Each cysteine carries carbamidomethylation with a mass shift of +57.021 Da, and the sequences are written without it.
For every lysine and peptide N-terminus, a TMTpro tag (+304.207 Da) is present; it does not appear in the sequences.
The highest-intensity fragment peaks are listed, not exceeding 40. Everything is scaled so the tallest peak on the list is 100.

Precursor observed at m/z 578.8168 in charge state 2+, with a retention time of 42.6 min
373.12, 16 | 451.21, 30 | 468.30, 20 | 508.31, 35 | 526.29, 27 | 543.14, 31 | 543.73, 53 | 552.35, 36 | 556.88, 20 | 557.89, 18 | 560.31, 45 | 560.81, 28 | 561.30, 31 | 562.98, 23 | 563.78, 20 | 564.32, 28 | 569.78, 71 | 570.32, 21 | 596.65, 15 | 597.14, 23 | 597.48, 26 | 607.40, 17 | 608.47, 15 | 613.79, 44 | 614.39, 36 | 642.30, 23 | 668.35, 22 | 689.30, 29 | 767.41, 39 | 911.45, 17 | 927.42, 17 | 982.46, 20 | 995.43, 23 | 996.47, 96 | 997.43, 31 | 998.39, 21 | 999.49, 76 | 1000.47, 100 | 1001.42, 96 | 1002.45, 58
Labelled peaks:
560.31 y6
689.30 y7 +E
468.30 b1 +Y
597.48 b2 +E
668.35 b3 +A
767.41 b4 +V
911.45 b6 +GS
982.46 b7 +A
373.12 y4-17
569.78 parent-18^2
Best match: YEAVGSAR
Est. probability: 99%
Modifications: only the fixed ones
Calculated mass: 1155.6209 Da
Matched intensity: 22%
Bond coverage: 6 of 7
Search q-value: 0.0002
Protein: Cys-tRNA(Pro) deacylase YbaK (KY5_4435c, A0A291QDB4)
Residues: 36-43
Organism: Streptomyces formicae
Neutral mass: 1155.619 Da
Order not fixed by the main ion series: G5-S6

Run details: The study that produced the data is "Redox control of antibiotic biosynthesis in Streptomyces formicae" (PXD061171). Sample species: Streptomyces formicae. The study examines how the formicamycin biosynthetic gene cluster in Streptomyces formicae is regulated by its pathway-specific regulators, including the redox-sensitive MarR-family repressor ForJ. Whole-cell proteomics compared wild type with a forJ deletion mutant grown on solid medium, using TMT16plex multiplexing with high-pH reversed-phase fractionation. The sample: material: whole-cell biomass; medium: SFM agar; time: 5 days growth. The proteins had been digested by trypsin. Spectra were acquired by CID fragmentation; the instrument was Orbitrap Eclipse. Fragment masses are of low resolution, good to about 0.5 m/z.